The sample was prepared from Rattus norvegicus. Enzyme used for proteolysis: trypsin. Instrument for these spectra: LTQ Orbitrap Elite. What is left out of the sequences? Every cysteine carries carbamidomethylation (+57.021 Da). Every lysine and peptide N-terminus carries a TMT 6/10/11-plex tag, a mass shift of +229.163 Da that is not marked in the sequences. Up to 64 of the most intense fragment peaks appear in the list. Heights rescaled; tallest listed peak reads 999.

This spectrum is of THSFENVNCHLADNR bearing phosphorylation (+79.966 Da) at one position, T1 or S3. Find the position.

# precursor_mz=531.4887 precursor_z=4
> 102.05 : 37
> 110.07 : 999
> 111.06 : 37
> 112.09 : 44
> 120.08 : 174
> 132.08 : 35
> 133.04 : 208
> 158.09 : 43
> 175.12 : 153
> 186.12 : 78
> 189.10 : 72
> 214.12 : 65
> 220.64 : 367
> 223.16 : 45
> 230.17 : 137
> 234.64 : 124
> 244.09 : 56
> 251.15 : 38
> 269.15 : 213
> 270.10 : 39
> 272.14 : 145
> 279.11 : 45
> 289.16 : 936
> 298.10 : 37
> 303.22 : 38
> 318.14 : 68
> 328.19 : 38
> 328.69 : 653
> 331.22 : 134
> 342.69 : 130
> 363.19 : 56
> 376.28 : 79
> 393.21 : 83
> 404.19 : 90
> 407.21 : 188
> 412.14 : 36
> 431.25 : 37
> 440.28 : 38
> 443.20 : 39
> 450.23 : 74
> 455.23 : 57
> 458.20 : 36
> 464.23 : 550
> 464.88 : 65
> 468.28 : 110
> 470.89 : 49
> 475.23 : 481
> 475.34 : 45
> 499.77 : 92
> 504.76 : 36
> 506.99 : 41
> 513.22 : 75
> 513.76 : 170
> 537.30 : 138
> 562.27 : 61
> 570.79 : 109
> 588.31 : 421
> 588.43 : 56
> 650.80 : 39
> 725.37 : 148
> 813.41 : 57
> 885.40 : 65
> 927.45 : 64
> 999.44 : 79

ion(s): b(2)++ at 234.64, b(1) at 331.22 and b(2) at 468.28 | fits: S3 | does not fit: T1. The modified residue is S3: THS[Phospho]FENVNCHLADNR.

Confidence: 99%
Peak annotations:
ion	m/z
Imm-E	102.05
Imm-H	110.07
Imm-R-NH3	112.09
Imm-F	120.08
Imm-C(cam)	133.04
y(1)-NH3	158.09
y(1)	175.12
NV-CO internal	186.12
NV internal	214.12
HL-CO internal	223.16
intact tag	230.17
b(2)++	234.64
EN internal	244.09
HL internal	251.15
b(3)-H3PO4++	269.15
CH-CO internal	270.10
y(2)-NH3	272.14
y(2)	289.16
CH internal	298.10
a(1)	303.22
b(3)++	318.14
b(1)	331.22
b(4)-H3PO4++	342.69
y(6)++	363.19
y(3)	404.19
b(5)-H3PO4++	407.21
NCH internal	412.14
a(2)	440.28
y(7)++	443.20
y(4)-NH3	458.20
b(6)-H3PO4++	464.23
b(2)	468.28
y(4)	475.23
p-H3PO4++++	506.99
b(6)++	513.22
b(7)-H3PO4++	513.76
b(3)-H3PO4	537.30
b(8)-H3PO4++	570.79
y(5)	588.31
b(9)-H3PO4++	650.80
y(6)	725.37
b(5)-H3PO4	813.41
y(7)	885.40
b(6)-H3PO4	927.45
y(8)	999.44